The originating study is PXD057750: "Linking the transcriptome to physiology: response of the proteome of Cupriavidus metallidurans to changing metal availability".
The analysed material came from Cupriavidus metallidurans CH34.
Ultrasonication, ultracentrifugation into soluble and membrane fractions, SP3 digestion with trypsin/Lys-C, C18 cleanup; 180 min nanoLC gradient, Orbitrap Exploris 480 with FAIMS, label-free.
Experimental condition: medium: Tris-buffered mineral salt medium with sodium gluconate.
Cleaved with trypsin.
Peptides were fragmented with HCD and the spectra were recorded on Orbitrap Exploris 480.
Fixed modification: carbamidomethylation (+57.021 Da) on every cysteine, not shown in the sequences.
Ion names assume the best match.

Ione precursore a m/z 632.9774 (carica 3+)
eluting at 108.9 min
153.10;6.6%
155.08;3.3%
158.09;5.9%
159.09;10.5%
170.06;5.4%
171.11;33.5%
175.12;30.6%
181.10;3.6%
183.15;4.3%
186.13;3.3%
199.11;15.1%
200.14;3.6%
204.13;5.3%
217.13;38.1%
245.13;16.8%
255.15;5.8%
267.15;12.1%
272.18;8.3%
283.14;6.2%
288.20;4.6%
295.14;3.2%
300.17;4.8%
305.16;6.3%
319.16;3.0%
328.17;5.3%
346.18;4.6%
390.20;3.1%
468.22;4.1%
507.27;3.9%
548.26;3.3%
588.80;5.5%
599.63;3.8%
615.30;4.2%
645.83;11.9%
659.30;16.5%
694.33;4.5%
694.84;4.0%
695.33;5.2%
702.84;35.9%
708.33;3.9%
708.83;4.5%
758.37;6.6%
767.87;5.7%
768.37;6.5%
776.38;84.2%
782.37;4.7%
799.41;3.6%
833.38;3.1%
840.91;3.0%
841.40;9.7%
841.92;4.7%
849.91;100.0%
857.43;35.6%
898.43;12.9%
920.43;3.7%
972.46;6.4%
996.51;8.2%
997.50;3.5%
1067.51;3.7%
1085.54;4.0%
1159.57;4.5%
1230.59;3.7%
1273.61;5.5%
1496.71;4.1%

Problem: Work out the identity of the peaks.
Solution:
| m/z | ion |
|---|---|
| 175.12 | y1 +R |
| 857.43 | y6 |
| 507.27 | y7++ +R |
| 588.80 | y8++ +Y |
| 645.83 | y9++ +N |
| 702.84 | y10++ +N |
| 776.38 | y11++ +F |
| 849.91 | y12++ +F |
| 898.43 | y13++ +P |
| 199.11 | b2 +TP |
| 346.18 | b3 +F |
| 158.09 | y1-NH3 |
| 305.16 | y2-NH3 |
| 996.51 | y7-NH3 |
| 1159.57 | y8-NH3 |
| 1273.61 | y9-NH3 |
| 694.33 | y10-NH3++ |
| 767.87 | y11-NH3++ |
| 841.40 | y12-NH3++ |
| 181.10 | b2-H2O |
| 328.17 | b3-H2O |
| 171.11 | a2 |
| 217.13 | internal PF-CO |
| 245.13 | internal PF |
| 267.15 | internal FF-CO |
| 295.14 | internal FF |
| 548.26 | internal NNYR |
| 768.37 | y11-NH3++ M+1 |

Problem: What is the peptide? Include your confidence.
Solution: TPFFNNYRPQFYFR, 0.99

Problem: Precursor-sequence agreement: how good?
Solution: Computed m/z 632.9775, giving -0.2 ppm error.

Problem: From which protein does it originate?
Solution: Elongation factor Tu (tuf1, Q1LI13), residues 323 to 336.

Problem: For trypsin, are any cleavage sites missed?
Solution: None were missed.

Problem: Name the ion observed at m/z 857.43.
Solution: m/z 857.43: y6, the last 6 residues (PQFYFR), charge 1+.